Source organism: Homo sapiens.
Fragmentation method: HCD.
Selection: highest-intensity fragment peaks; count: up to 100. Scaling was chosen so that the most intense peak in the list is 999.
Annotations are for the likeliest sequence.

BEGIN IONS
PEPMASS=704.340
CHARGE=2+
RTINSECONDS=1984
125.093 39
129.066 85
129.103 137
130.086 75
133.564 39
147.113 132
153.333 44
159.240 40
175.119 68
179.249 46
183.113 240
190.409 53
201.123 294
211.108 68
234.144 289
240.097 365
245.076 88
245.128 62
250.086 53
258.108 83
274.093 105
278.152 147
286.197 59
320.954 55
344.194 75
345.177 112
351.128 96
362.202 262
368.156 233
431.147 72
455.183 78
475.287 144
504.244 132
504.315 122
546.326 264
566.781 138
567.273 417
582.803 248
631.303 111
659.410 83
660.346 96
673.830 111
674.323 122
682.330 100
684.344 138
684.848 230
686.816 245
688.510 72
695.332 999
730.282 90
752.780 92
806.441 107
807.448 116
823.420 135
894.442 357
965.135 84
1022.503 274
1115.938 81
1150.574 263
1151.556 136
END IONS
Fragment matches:
147.11 → y_1 +K
278.15 → y_2 +M
504.24 → y_4 +PE
660.35 → y_5 +R
823.42 → y_6 +Y
894.44 → y_7 +A
1022.50 → y_8 +Q
1150.57 → y_9 +Q
258.11 → b_2 +EQ
129.10 → y_1-H2O
130.09 → y_1-NH3
566.78 → y_9-H2O++
567.27 → y_9-NH3++
631.30 → y_10-NH3++
240.10 → b_2-H2O
368.16 → b_3-H2O
695.33 → precursor-H2O++
Peptide candidates:
1. EQQQAYRPEMK [99%]
Modifications: none | Chemical formula: C59H94N18O20S | Calculated mass: 1406.6612 Da | Explained intensity: 45% | Bonds covered: 8 of 10 | Protein match: Heterogeneous nuclear ribonucleoprotein U-like protein 1 (HNRNPUL1, Q9BUJ2) | Observed mass: 1406.665 Da | Order taken from the database: E1-Q2, P8-E9